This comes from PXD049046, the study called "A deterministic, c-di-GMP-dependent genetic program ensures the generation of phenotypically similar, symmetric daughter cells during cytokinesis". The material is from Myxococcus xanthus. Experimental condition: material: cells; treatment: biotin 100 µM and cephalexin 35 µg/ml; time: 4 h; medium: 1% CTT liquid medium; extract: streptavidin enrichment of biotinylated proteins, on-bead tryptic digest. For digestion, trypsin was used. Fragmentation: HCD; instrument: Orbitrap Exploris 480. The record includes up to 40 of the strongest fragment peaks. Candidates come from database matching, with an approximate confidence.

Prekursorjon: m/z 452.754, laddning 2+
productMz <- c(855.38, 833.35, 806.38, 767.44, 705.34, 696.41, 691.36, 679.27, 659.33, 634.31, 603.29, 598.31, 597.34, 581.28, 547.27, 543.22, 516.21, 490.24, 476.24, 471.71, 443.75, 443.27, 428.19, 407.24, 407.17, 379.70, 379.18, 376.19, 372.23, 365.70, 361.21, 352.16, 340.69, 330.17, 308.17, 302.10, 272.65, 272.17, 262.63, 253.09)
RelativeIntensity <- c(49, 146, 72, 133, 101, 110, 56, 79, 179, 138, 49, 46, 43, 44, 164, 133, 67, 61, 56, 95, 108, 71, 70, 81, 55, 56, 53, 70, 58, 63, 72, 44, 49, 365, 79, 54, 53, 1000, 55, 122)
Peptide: HAVVHDVK (99%)
Elemental formula: C40H65N13O11
Calculated monoisotopic mass: 903.4926 Da
Share of listed intensity explained: 30%
Bond coverage: 7 of 7
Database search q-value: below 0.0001
Source protein: oxoglutarate dehydrogenase (succinyl-transferring) (sucA, Q1CZK3)
Location: 648-655
Observed mass: 903.493 Da
Stretches of unproven order: none
Assignments: 361.21 [y3 +DVK] | 597.34 [y5 +VH] | 696.41 [y6 +V] | 767.44 [y7 +A] | 308.17 [b3 +HAV] | 407.24 [b4 +V] | 272.65 [b5(2+) +H] | 659.33 [b6 +D] | 330.17 [b6(2+)] | 379.70 [b7(2+) +V] | 443.75 [precursor-H2O(2+)] | 352.16 [internal-VHD]
Probable second peptide in the scan: DDERYPGHDPR, 3+, precursor 452.87. Ions: 272.17 [y2] | 516.21 [b4] | 581.28 [y5] | 679.27 [b5] | 833.35 [b7]